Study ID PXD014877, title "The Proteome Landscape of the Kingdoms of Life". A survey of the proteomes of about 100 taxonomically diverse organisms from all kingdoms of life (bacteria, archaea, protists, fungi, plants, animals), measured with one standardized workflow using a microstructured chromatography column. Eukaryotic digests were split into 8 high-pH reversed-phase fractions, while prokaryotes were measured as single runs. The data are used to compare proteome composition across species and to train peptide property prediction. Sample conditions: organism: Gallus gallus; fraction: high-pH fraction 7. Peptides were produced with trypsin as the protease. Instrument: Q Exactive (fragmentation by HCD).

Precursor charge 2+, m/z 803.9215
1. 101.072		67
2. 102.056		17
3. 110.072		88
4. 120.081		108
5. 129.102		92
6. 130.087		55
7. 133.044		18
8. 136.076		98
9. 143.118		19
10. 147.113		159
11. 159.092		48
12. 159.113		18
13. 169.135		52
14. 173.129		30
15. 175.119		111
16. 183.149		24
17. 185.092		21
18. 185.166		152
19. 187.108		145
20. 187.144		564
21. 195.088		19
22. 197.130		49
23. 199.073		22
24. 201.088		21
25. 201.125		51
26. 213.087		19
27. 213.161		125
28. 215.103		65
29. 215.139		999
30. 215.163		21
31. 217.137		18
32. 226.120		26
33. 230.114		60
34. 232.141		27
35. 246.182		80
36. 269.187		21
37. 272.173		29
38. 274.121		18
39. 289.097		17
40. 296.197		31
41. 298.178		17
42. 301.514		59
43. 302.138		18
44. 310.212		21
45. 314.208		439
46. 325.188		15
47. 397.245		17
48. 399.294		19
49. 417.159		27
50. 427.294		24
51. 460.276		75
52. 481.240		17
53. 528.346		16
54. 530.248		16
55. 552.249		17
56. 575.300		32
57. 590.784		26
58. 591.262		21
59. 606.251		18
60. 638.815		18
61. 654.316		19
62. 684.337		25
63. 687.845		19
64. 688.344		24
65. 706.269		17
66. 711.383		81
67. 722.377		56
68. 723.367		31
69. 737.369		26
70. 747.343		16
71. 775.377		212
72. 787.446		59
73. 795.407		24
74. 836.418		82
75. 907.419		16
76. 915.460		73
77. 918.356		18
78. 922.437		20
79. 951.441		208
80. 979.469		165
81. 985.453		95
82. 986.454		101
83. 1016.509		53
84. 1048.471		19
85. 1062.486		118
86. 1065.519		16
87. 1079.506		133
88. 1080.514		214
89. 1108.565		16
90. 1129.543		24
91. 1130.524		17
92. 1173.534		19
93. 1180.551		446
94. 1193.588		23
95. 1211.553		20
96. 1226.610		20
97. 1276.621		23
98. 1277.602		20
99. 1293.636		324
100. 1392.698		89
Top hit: TLVLTQDNFDDVVK
P(correct): 99%
Theoretical neutral mass: 1605.8250 Da
Mass error: +2.1 ppm
Cleavages seen: 11 of 13
Observed mass: 1605.828 Da
Residues whose order the peaks leave open: T1-L2, D11-V12
Peak identities: 147.113 -> y1; 246.182 -> y2; 460.276 -> y4; 575.300 -> y5; 722.377 -> y6; 836.418 -> y7; 951.441 -> y8; 1079.506 -> y9; 1180.551 -> y10; 590.784 -> y10++; 1293.636 -> y11; 1392.698 -> y12; 215.139 -> b2; 314.208 -> b3; 427.294 -> b4; 528.346 -> b5; 129.102 -> y1-H2O; 130.087 -> y1-NH3; 1062.486 -> y9-NH3; 1276.621 -> y11-NH3; 638.815 -> y11-NH3++; 687.845 -> y12-H2O++; 688.344 -> y12-NH3++; 197.130 -> b2-H2O; 296.197 -> b3-H2O; 1129.543 -> b10-H2O; 1130.524 -> b10-NH3; 187.144 -> a2; 795.407 -> precursor-NH3++; 185.166 -> internal LV-CO; 187.108 -> internal DV-CO; 213.161 -> internal LV; 215.103 -> internal DV; 230.114 -> internal TQ; 101.072 -> Q immonium; 120.081 -> F immonium